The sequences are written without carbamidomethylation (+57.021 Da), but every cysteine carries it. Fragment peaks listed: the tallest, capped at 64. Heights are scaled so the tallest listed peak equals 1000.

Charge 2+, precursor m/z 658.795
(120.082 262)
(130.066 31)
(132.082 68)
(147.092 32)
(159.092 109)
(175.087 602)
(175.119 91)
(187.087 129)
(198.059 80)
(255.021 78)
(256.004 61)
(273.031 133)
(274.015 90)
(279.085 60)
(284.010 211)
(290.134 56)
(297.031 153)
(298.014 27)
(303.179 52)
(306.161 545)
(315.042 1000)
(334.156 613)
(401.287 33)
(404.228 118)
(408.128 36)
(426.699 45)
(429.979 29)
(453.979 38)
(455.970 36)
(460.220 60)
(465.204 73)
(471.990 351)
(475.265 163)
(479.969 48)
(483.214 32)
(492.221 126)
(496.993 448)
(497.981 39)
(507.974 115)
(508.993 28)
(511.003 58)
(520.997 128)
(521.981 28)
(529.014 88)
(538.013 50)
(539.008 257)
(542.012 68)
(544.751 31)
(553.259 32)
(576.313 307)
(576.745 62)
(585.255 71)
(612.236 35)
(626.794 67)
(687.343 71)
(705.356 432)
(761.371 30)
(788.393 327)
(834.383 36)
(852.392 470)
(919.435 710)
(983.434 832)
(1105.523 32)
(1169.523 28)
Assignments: 175.119 y1, 303.179 y2, 404.228 y3, 475.265 y4, 576.313 y5, 705.356 y6, 852.392 y7, 426.699 y7++, 983.434 y8, 492.221 y8++, 1169.523 y9, 585.255 y9++, 334.156 b2, 612.236 b4, 687.343 y6-H2O, 788.393 y7-CH4SO, 834.383 y7-H2O, 919.435 y8-CH4SO, 460.220 y8-CH4SO++, 483.214 y8-H2O++, 553.259 y9-CH4SO++, 576.745 y9-NH3++, 306.161 a2, 626.794 precursor-CH4SO++, 279.085 int. MM[+15.9949], 408.128 int. MM[+15.9949]E, 120.082 immonium F, 159.092 immonium W
Top hit: FWMM[+15.9949]ETATQR
Estimated confidence: almost certain
Molecular formula: C57H85N15O17S2 | Calculated mass: 1315.5689 Da | Share of listed intensity explained: 55% | Measured neutral mass: 1315.575 Da

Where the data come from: The sample was taken from Homo sapiens. The protease used was trypsin. Which fragmentation method? HCD.